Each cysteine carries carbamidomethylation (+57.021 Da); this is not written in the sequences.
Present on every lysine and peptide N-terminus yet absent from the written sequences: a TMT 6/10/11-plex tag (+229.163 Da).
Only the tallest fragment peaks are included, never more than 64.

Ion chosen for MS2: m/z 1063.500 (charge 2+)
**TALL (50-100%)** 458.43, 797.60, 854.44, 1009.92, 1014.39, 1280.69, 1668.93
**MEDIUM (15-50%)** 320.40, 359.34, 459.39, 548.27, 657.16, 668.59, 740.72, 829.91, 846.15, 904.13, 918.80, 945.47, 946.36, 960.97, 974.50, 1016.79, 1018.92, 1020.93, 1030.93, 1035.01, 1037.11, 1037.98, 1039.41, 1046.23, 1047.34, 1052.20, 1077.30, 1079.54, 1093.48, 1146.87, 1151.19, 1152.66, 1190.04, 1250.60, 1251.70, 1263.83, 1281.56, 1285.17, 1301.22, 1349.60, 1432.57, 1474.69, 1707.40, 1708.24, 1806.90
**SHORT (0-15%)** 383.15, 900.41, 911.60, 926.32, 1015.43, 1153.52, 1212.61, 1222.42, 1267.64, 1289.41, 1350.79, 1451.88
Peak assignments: 320.40 = y3 +TEA | 548.27 = y5 +EV | 846.15 = y7 +S[Phospho]M | 974.50 = y8 +Q | 1668.93 = y14 | 359.34 = b1 +E | 458.43 = b2 +V | 668.59 = b4 +PL | 797.60 = b5 +E | 911.60 = b6 +N | 1039.41 = b7 +Q | 1152.66 = b8 +L | 1280.69 = b9 +Q | 1806.90 = b13 | 1263.83 = b9-17 | 1014.39 = precursor-98^2 | 459.39 = b2 iso1 | 1153.52 = b8 iso1 | 1281.56 = b9 iso1
Proposed peptide: EVPLENQLQS[Phospho]MEVTEA
How sure: 99%
Competing matches: none in contention
Modifications: phosphorylation on S10 | Molecular formula: C84[13C]4H146N20[15N]O35PS | Explained intensity: 37% | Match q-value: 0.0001 | Protein: Serine--tRNA ligase, cytoplasmic (Sars1, P26638) | Organism: Mus musculus | Observed mass: 2124.985 Da | Stretches of unproven order: P3-L4, S10-M11, E12-V13, T14-A16

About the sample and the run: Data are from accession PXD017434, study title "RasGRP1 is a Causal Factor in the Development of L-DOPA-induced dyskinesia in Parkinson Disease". The sample analysed here came from Mus musculus. Conditions of this sample: material: striatum; treatment: L-DOPA; extract: phosphopeptide enrichment (Fe-NTA). Digest: trypsin. Setup: Orbitrap Fusion, CID. MS2 resolution: low (0.5 m/z tolerance).